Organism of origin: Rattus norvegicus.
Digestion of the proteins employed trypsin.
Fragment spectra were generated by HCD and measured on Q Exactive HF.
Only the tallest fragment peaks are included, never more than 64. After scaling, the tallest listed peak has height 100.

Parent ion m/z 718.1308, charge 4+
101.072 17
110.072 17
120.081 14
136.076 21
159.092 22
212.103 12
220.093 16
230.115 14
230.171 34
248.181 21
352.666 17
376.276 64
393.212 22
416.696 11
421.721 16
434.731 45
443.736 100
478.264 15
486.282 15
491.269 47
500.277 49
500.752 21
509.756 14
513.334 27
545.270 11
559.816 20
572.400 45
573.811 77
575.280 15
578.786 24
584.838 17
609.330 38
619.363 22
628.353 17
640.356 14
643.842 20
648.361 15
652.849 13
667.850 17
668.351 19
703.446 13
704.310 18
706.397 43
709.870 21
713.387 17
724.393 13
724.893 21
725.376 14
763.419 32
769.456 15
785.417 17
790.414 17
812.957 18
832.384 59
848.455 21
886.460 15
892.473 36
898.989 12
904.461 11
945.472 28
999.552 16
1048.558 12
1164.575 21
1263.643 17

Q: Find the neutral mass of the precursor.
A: Take the m/z, subtract 1.00728, multiply what remains by 4, and you get 2868.494 Da.

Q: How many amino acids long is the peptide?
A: Residues: 21.

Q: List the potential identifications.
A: [TMT6plex]-CQNEQLQTAVTQQASQIQQHK[TMT6plex] - almost certain

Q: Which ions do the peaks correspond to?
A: 376.28: y1, 513.33: y2, 769.46: y4, 584.84: y8^2, 763.42: y11^2, 812.96: y12^2, 848.46: y13^2, 898.99: y14^2, 575.28: b3, 704.31: b4, 832.38: b5, 945.47: b6, 640.36: y9-NH3^2, 101.07: Q immonium, 110.07: H immonium, 230.17: tag ion

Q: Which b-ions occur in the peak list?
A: b3, b4, b5 and b6.

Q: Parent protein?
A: General vesicular transport factor p115 (Uso1, P41542), residues 678 to 698.

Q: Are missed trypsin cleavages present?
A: Zero missed sites.